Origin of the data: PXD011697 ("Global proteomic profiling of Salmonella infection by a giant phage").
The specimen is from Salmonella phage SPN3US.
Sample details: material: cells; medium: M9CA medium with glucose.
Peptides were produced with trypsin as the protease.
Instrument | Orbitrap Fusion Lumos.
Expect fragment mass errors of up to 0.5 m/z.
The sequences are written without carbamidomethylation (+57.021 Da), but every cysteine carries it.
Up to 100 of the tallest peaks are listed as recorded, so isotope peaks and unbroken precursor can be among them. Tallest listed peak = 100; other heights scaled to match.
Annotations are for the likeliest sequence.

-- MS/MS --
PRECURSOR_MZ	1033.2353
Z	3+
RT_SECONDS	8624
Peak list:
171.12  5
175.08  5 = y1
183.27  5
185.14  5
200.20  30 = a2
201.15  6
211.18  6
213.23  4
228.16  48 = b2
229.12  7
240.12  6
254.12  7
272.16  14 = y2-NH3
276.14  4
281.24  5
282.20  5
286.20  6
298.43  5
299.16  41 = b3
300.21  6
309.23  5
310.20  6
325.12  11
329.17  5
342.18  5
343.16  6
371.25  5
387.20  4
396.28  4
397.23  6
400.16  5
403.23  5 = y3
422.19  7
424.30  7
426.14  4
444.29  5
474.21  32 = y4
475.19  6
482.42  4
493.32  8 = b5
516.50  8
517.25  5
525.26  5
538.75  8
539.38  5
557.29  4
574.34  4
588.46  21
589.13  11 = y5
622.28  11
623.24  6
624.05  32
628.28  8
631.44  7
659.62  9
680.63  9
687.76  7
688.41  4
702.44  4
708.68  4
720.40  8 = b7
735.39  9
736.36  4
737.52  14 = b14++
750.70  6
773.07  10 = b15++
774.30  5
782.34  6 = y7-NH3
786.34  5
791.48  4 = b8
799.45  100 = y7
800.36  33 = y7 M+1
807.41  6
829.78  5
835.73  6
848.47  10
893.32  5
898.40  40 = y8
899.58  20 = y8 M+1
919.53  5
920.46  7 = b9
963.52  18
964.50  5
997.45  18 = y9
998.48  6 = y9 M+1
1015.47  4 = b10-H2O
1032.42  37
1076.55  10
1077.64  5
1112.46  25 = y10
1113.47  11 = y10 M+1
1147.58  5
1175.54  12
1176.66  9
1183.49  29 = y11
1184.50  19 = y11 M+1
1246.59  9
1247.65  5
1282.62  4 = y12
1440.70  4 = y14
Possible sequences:
* NIAPPNLAELLDLVALGTVADVVPLDANNR: 98%
Chemical formula: C137H229N37O44
Calculated mass: 3096.6819 Da
Precursor error: +0.7 ppm
Observed mass: 3096.684 Da
Residues the ladder does not order: N1-I2, N6-L7, L10-V14, G17-T18, P24-L25